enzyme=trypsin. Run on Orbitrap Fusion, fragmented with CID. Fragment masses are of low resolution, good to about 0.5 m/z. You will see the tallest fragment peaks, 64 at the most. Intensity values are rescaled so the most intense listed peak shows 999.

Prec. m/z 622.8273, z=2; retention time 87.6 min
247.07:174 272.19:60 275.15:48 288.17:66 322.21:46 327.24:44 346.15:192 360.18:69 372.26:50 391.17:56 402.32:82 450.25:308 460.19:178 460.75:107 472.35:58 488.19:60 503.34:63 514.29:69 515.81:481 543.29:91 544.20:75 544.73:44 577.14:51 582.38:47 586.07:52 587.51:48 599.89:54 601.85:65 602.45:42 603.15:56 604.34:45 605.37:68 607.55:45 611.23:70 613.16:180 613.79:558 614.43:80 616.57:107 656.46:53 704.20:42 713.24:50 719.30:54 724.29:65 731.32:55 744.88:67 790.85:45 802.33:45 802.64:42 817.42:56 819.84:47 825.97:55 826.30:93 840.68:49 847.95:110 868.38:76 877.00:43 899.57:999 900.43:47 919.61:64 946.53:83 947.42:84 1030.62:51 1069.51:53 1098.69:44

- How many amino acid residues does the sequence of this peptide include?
  12 amino acid residues.

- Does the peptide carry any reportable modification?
  Negative.

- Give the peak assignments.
  402.32 y(4), 503.34 y(5) +T, 616.57 y(6) +L, 802.64 y(8) +AD, 899.57 y(9) +P, 450.25 y(9)++, 1030.62 y(10) +M, 515.81 y(10)++, 346.15 b(3) +VDM, 514.29 b(5) +PA, 1098.69 b(11), 611.23 b(6)-H2O, 724.29 b(7)-H2O, 613.79 precursor-H2O++, 900.43 y(9) 13C

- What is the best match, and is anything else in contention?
  - VDMPADLTAAIK [99%]

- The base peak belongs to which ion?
  You are looking at y(9) at m/z 899.57, which corresponds to the last 9 residues (PADLTAAIK), charge 1+.

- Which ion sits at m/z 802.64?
  The ion y(8) accounts for m/z 802.64: the last 8 residues (ADLTAAIK), charge 1+.